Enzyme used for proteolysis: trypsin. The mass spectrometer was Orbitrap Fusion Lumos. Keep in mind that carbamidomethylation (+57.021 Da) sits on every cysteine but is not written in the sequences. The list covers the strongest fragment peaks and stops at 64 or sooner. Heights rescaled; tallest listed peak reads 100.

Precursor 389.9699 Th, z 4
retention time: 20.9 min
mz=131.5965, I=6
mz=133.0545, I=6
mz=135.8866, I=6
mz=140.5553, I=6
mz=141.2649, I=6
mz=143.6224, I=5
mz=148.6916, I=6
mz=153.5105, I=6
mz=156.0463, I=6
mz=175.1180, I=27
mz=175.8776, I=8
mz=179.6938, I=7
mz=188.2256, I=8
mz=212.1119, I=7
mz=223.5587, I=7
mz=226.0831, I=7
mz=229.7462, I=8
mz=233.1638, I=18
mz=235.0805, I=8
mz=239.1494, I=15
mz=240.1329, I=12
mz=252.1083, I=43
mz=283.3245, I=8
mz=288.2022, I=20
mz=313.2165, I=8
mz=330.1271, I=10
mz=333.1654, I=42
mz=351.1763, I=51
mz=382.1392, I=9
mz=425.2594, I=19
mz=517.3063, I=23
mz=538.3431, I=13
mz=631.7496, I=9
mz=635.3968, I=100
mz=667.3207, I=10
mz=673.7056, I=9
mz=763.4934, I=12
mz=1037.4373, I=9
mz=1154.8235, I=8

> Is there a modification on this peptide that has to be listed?
None to report.

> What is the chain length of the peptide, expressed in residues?
Its length is 13 residues.

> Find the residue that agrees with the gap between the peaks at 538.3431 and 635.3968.
Gap of 97.0537 observed, consistent with residue mass 97.0528 for proline (P).

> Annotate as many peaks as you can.
175.1180 y1 +R
288.2022 y2 +I
425.2594 y3 +H
538.3431 y4 +L
635.3968 y5 +P
763.4934 y6 +K
252.1083 b2 +HN
351.1763 b3 +V
235.0805 b2-NH3
333.1654 b3-H2O

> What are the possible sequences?
1. HNVVSEQKPLHIR (99%)